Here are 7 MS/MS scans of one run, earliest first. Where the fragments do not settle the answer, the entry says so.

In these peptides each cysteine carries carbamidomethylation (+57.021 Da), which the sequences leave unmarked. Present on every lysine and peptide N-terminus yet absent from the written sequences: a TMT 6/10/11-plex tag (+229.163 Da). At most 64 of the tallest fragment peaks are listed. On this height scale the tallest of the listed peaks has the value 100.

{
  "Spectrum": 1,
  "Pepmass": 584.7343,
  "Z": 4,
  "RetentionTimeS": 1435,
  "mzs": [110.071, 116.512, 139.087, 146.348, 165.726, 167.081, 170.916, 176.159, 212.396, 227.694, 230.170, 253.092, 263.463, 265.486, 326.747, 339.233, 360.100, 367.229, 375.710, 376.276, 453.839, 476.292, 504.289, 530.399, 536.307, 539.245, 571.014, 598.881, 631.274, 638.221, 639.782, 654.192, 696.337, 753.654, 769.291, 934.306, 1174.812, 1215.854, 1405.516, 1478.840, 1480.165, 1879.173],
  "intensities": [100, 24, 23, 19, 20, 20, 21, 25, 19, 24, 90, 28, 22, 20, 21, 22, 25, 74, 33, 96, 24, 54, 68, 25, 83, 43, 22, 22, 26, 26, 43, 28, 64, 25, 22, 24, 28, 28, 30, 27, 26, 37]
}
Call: HHHHDS[+79.9663]DSNS[+79.9663]PCCK
Match confidence: 95%
Elemental formula: C82[13C]8H138N28[15N]2O35P2S2
Mass error: +0.6 ppm
Source protein: Multiple myeloma tumor-associated protein 2 (MMTAG2, Q9BU76)
Precursor neutral mass: 2334.908 Da
Order not fixed by the main ion series: H3-P11
Peak annotations: H immonium 110.071; cleaved tag 230.170; internal HD 253.092; a1 339.233; b1 367.229; y1 376.276; a2 476.292; b2 504.289; y2 536.307; b7-H3PO4++ 539.245; b9-H3PO4++ 639.782; y3 696.337

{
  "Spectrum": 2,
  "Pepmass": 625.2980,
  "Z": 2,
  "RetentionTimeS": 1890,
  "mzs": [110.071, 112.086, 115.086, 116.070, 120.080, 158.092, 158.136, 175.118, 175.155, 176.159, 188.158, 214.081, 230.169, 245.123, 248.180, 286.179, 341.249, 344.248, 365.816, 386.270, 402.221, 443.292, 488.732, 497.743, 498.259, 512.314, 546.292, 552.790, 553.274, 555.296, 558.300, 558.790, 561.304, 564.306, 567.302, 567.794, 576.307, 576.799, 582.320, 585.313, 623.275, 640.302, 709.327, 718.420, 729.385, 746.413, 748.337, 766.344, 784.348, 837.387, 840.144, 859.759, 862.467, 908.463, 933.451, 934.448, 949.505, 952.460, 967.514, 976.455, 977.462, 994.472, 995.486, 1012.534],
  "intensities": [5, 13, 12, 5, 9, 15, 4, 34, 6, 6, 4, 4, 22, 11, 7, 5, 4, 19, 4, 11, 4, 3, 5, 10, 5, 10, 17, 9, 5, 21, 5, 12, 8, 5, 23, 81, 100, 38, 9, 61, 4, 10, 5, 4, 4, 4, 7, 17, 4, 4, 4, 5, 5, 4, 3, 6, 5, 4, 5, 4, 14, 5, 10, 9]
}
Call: RGS[+79.9663]SFGSSR
Match confidence: 98%
Elemental formula: C45[13C]4H82N16[15N]O19P
Mass error: -0.0 ppm
Source protein: Signal-induced proliferation-associated 1-like protein 2 (SIPA1L2, Q9P2F8)
Precursor neutral mass: 1248.581 Da
Order not fixed by the main ion series: F5-S8
Peak annotations: R-NH3 immonium 112.086; F immonium 120.080; y1-NH3 158.092; y1 175.118; cleaved tag 230.169; y2-NH3 245.123; b1 386.270; b6-H3PO4++ 402.221; b2 443.292; b3-H3PO4 512.314; y5 553.274; p-H3PO4++ 576.307; y6-NH3 623.275; y6 640.302; y7-H3PO4 709.327; b5-H3PO4 746.413; y8-H3PO4 766.344

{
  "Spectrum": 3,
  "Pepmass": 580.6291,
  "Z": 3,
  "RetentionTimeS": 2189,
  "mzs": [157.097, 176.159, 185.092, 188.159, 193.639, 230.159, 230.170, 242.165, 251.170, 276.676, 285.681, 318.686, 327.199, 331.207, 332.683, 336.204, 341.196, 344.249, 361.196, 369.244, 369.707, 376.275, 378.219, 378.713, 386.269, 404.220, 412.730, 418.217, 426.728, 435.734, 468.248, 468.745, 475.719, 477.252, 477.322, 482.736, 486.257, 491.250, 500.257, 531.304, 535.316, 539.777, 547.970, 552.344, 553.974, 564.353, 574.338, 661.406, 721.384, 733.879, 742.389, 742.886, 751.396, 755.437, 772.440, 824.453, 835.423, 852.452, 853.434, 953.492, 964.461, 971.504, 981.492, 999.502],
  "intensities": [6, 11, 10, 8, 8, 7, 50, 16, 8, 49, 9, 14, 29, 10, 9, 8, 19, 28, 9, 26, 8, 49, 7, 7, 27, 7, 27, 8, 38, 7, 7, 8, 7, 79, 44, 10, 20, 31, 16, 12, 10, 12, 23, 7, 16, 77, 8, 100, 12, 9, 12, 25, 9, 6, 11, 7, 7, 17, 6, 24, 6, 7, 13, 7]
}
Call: RPS[+79.9663]EGNEPSTK
Match confidence: 99%
Elemental formula: C64[13C]8H121N18[15N]2O27P
Mass error: -0.1 ppm
Source protein: Transmembrane protein 237 (TMEM237, Q96Q45)
Precursor neutral mass: 1738.865 Da
Order not fixed by the main ion series: S3-N6
Peak annotations: internal PS-CO 157.097; internal PS 185.092; b1++ 193.639; y2-H2O++ 230.159; cleaved tag 230.170; b2++ 242.165; b3-H3PO4++ 276.676; y4++ 331.207; b4-H3PO4++ 341.196; b5-H3PO4++ 369.707; y1 376.275; b1 386.269; b6-H3PO4++ 426.728; b6++ 475.719; y2 477.322; b7-H3PO4++ 491.250; b8-H3PO4++ 539.777; p-H3PO4+++ 547.970; b3-H3PO4 552.344; y3 564.353; y4 661.406; y5-H2O 772.440; b6-H3PO4 852.452; b7-H3PO4 981.492

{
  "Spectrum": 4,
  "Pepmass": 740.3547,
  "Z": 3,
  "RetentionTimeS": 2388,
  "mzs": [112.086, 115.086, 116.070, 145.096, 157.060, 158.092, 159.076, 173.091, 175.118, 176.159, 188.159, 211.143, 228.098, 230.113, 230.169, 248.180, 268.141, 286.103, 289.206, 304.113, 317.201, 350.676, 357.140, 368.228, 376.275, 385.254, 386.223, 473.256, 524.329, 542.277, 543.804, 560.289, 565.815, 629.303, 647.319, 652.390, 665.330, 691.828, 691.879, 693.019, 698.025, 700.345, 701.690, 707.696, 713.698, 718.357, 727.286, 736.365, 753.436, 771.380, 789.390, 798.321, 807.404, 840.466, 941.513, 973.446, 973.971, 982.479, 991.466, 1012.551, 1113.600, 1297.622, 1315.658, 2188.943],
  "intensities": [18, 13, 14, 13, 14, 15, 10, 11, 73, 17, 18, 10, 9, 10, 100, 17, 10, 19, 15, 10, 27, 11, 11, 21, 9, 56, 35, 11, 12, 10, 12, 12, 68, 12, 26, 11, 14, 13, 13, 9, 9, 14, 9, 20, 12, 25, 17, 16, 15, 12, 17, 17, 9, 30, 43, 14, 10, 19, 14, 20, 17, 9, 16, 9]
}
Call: SSSSSAAS[+79.9663]DTATSTQRPLR
Match confidence: 30%
Not ruled out: SS[+79.9663]SSSAASDTATSTQRPLR (30%); SSS[+79.9663]SSAASDTATSTQRPLR (15%); SSSS[+79.9663]SAASDTATSTQRPLR (5%); something unlisted (20%)
The site of the modification is ambiguous.
Source protein: RNA-binding protein 15 (RBM15, Q96T37)
Precursor neutral mass: 2218.042 Da
Peak annotations for the leading candidate: R-NH3 immonium 112.086; internal TA-CO 145.096; y1-NH3 158.092; internal SA 159.076; internal TA 173.091; y1 175.118; internal PL 211.143; internal TQ 230.113; cleaved tag 230.169; a1 289.206; b1 317.201; y3-NH3 368.228; y3 385.254; b2-H2O 386.223; b3-H2O 473.256; y4-NH3 524.329; b4-H2O 560.289; y10++ 565.815; b5-H2O 647.319; y5-NH3 652.390; b5 665.330; p-H3PO4+++ 707.696; b6-H2O 718.357; b6 736.365; y6-NH3 753.436; b7-H2O 789.390; b7 807.404; y7-NH3 840.466; y8-NH3 941.513; y9-NH3 1012.551; y10-NH3 1113.600

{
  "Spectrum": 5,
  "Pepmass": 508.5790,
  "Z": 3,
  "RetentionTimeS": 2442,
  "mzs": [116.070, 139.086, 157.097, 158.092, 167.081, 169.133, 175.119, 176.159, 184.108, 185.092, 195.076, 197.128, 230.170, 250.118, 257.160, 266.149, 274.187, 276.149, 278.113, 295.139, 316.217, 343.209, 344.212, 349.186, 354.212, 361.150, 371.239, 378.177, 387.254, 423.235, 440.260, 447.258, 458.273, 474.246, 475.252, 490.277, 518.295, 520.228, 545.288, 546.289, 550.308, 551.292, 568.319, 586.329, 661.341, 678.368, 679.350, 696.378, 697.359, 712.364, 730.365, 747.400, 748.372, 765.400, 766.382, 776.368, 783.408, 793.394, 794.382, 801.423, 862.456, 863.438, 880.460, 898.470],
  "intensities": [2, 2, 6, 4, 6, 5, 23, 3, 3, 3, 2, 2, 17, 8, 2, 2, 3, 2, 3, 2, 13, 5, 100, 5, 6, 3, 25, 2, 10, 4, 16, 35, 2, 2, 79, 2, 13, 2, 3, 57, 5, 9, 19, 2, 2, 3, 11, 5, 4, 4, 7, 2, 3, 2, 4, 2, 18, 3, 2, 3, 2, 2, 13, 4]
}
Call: NMAPSQQS[+79.9663]PVR
Match confidence: 70%
Not ruled out: NMAPS[+79.9663]QQSPVR (30%)
The site of the modification is ambiguous.
Source protein: Abl interactor 2 (ABI2, Q9NYB9)
Precursor neutral mass: 1522.715 Da
Peak annotations for the leading candidate: internal PS-CO 157.097; y1-NH3 158.092; internal PS-H2O 167.081; internal PV-CO 169.133; y1 175.119; internal PS 185.092; internal PV 197.128; cleaved tag 230.170; y2-NH3 257.160; y2 274.187; a1 316.217; b1 344.212; y3-NH3 354.212; y3 371.239; y4-H3PO4 440.260; a2 447.258; b2 475.252; a3 518.295; y4-H2O 520.228; b3 546.289; y5-H3PO4 568.319; y6-H3PO4 696.378; b5-H2O 712.364; y7-H3PO4 783.408; y8-H3PO4 880.460

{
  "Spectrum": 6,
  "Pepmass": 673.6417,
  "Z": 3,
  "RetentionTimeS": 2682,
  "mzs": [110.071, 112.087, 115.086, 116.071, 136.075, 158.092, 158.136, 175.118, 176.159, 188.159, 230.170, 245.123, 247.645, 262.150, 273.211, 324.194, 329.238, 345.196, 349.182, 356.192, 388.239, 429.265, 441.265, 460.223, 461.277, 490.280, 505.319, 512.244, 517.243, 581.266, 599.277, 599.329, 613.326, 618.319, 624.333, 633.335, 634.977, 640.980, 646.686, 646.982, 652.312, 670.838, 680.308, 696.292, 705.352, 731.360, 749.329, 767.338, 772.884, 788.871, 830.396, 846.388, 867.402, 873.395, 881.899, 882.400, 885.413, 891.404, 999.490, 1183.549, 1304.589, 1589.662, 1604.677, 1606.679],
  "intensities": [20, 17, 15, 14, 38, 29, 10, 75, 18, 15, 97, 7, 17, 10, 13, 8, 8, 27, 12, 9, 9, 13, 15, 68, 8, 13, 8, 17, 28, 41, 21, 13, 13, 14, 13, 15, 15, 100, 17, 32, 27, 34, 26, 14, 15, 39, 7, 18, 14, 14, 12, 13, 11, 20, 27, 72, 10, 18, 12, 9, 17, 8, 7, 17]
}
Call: DDGYSTKDS[+79.9663]YSSR
Match confidence: 99%
Elemental formula: C76[13C]8H130N19[15N]2O34P
Mass error: -0.2 ppm
Precursor neutral mass: 2017.903 Da
Order not fixed by the main ion series: T6-K7
Peak annotations: R-NH3 immonium 112.087; Y immonium 136.075; y1-NH3 158.092; y1 175.118; cleaved tag 230.170; y2-NH3 245.123; y2 262.150; b1 345.196; y3 349.182; b2 460.223; y4 512.244; b3 517.243; y5-H3PO4 581.266; b7++ 613.326; p-H3PO4+++ 640.980; a4 652.312; b8++ 670.838; b4 680.308; y6-H3PO4 696.292; b9-H3PO4++ 705.352; y11-H3PO4++ 731.360; b5-H2O 749.329; b5 767.338; y12-H3PO4++ 788.871; b11-H3PO4++ 830.396

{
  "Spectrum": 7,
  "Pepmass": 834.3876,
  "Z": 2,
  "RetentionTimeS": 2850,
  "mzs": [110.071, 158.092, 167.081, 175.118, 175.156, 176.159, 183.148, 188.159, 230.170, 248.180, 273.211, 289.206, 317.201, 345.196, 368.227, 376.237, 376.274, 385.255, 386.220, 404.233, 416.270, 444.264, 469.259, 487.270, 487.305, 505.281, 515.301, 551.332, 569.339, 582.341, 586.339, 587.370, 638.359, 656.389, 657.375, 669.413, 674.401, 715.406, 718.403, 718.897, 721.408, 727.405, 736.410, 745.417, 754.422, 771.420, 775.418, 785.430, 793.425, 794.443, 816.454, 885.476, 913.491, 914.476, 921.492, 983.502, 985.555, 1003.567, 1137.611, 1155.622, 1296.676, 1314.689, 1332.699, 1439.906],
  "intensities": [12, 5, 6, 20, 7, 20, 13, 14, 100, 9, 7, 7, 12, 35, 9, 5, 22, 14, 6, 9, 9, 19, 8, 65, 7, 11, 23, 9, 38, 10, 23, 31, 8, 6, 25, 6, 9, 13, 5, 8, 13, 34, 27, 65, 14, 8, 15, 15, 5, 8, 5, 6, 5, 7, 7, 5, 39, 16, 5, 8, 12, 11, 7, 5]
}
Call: SST[+79.9663]PLHS[+79.9663]PSPIR
Match confidence: 80%
Not ruled out: SST[+79.9663]PLHSPS[+79.9663]PIR (15%)
The site of the modification is ambiguous.
Source protein: BAG family molecular chaperone regulator 3 (BAG3, O95817)
Precursor neutral mass: 1666.761 Da
Peak annotations for the leading candidate: H immonium 110.071; y1-NH3 158.092; y1 175.118; cleaved tag 230.170; a1 289.206; b1 317.201; y3-NH3 368.227; a2 376.237; y3 385.255; b2-H2O 386.220; b2 404.233; b3-H3PO4 487.270; y5-H2O 551.332; y5 569.339; y6-H3PO4 638.359; y7-H3PO4 775.418; y9-H3PO4 985.555

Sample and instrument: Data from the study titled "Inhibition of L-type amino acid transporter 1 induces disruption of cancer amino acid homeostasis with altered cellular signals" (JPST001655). The sample was prepared from Homo sapiens. Sample conditions: material: biliary tract cancer cells; strain: KKU-055; time: 30 min; extract: Fe(III)-IMAC phosphopeptide enrichment. Peptides were generated by digestion with trypsin. Acquired on Q Exactive.